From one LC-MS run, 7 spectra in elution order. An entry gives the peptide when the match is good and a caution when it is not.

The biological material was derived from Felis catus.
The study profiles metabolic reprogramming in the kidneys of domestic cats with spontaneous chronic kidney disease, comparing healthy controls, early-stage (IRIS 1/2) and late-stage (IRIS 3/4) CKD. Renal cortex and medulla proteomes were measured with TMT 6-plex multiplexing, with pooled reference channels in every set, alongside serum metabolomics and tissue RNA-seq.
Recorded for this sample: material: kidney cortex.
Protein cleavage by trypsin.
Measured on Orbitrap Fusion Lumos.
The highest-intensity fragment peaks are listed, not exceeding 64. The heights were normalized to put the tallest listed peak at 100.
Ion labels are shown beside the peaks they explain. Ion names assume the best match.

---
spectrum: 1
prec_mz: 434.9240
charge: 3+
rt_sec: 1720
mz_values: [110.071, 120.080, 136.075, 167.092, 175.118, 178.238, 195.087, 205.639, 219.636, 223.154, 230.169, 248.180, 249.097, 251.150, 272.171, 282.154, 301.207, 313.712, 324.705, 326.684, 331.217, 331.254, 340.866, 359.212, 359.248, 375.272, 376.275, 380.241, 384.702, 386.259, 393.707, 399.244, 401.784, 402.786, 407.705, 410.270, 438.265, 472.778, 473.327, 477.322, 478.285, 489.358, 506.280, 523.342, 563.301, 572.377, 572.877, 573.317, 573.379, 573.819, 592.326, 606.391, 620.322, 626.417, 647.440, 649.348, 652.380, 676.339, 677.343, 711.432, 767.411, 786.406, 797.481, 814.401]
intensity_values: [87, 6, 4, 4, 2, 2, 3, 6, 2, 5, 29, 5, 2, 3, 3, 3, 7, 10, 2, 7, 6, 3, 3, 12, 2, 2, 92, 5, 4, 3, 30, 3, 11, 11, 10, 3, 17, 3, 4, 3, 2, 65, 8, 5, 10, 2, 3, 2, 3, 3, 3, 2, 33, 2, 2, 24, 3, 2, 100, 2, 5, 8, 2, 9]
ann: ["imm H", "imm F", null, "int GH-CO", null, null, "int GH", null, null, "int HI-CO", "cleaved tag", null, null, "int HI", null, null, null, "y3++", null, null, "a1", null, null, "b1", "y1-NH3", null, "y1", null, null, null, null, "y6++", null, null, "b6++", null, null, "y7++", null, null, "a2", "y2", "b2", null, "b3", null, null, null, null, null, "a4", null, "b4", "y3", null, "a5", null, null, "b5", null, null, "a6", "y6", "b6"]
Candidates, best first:
1. (+229.16)-EFGGGHIK(+229.16) | 99%

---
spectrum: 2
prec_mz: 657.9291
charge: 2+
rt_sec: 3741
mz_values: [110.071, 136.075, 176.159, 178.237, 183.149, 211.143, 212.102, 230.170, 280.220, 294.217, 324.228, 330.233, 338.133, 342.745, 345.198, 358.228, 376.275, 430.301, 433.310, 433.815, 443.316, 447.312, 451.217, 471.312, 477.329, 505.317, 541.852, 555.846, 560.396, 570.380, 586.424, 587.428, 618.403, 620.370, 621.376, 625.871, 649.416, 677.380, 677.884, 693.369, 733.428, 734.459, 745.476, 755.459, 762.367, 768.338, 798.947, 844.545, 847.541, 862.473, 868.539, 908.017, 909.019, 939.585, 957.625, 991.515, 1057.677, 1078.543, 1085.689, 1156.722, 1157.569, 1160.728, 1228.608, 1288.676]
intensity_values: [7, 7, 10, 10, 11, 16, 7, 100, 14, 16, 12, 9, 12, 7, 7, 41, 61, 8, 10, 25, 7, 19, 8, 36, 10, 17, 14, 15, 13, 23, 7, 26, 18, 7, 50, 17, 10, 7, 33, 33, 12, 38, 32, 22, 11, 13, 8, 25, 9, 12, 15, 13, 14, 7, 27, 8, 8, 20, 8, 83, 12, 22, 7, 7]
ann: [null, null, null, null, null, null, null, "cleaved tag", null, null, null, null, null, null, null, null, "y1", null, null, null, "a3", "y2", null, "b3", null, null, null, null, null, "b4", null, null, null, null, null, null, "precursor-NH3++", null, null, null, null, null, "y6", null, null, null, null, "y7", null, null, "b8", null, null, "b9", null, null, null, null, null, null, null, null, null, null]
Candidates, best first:
1. (+229.16)-VAAVIGGAAK(+229.16) | 40%

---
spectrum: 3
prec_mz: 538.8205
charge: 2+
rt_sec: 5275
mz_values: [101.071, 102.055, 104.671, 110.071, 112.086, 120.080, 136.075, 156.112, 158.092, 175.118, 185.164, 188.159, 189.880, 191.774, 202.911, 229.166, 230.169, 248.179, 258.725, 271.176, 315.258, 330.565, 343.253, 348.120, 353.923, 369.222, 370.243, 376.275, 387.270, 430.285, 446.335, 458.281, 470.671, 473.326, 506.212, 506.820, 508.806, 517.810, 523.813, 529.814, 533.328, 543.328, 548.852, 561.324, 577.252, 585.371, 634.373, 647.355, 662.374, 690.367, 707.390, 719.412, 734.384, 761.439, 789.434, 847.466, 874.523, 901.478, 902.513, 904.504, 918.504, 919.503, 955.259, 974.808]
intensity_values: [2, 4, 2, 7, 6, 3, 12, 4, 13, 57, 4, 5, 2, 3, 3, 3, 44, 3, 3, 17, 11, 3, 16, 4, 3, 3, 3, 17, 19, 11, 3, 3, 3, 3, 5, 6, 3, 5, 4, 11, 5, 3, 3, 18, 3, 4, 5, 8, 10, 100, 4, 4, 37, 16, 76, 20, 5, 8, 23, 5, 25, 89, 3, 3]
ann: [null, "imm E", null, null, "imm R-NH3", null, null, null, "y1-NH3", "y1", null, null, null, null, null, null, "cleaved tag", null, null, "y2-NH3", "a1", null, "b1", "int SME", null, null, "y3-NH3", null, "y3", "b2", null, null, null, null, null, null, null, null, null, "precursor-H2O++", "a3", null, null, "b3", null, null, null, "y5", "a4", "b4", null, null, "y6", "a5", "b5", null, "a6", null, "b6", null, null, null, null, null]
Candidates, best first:
1. (+229.16)-LSMEVLR | 98%

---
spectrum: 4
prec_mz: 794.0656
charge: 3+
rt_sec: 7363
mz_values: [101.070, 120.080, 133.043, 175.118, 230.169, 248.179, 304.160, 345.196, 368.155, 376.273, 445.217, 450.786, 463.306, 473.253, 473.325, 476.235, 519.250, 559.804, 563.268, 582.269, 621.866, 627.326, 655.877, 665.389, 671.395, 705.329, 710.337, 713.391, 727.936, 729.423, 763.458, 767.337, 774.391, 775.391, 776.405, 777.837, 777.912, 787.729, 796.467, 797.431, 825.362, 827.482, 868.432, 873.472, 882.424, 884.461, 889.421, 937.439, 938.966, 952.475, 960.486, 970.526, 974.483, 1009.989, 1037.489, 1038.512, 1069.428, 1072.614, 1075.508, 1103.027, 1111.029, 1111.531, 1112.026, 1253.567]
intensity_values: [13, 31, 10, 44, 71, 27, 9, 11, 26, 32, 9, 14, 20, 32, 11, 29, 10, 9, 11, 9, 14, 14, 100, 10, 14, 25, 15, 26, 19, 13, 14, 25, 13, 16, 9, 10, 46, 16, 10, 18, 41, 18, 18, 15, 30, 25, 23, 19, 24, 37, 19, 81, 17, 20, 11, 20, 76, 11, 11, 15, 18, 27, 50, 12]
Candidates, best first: unassigned

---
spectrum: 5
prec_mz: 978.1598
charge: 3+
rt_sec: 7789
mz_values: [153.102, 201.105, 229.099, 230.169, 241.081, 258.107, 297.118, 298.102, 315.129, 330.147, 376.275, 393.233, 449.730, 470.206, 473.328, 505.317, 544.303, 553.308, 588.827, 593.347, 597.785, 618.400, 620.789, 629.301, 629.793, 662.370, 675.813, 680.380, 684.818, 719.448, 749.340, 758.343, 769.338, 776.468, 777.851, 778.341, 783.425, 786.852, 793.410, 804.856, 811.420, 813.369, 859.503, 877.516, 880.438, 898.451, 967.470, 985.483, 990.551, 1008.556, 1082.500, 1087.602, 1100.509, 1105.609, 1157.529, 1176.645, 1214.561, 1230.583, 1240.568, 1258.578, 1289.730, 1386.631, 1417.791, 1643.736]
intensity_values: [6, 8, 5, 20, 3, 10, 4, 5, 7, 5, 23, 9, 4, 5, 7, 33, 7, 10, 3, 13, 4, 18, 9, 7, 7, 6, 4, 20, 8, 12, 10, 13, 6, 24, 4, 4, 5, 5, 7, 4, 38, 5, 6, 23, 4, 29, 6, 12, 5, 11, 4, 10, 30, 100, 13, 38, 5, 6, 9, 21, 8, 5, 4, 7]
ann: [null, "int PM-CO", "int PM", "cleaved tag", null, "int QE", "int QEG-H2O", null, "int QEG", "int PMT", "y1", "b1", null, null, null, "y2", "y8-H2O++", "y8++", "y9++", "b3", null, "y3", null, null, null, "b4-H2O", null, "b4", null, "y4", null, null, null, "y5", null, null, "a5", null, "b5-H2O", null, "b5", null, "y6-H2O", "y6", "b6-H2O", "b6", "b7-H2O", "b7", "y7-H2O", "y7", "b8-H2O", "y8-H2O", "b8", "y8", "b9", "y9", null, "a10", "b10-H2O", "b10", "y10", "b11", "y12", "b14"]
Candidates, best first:
1. (+229.16)-YLSSMSSDGTQEGAIAPMTGTIEK(+229.16) | 99%

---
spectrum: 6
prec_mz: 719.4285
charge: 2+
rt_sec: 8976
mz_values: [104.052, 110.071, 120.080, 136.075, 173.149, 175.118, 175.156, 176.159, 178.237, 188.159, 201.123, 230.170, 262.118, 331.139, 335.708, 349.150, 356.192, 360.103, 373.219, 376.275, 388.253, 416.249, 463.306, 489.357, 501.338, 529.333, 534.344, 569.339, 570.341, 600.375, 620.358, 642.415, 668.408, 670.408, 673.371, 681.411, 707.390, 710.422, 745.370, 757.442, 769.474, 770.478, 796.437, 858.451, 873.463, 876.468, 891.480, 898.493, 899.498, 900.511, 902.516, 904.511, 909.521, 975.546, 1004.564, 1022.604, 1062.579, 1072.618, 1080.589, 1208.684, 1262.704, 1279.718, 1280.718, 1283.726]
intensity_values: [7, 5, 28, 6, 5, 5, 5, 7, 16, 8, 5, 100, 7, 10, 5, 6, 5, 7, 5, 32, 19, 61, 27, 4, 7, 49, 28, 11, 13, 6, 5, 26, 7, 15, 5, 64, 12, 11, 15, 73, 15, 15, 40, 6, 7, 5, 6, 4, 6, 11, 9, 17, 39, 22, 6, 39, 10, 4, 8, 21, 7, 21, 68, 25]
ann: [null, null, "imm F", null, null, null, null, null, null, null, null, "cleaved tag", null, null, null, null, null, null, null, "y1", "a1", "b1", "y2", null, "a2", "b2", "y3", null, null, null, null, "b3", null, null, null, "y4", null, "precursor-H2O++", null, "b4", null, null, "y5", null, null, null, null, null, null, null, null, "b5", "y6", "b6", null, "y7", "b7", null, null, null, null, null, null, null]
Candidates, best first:
1. (+229.16)-WLLDFASK(+229.16) | 99%

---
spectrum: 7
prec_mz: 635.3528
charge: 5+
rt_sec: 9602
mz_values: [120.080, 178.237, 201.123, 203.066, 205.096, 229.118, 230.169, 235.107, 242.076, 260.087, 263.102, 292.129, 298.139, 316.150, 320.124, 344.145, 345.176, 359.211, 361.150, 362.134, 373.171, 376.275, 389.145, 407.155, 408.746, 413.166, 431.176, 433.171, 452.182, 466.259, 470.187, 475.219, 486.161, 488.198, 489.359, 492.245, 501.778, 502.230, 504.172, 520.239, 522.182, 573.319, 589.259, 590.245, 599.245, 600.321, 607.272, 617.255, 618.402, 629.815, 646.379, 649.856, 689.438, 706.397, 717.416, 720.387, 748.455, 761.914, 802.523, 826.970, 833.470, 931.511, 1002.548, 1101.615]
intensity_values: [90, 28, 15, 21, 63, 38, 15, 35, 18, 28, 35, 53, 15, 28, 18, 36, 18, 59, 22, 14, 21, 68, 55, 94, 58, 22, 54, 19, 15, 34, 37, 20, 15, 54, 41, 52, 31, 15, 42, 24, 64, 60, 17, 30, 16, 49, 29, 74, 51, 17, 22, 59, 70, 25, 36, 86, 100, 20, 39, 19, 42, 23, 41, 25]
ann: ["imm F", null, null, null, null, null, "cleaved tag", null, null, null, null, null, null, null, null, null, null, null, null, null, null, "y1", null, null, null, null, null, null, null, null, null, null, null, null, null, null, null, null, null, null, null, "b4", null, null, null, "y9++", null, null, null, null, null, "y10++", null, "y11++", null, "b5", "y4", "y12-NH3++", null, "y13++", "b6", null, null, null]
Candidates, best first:
1. (+229.16)-QSGAFLSTSEGLILQLVGDAAHPQFK(+229.16) | 90%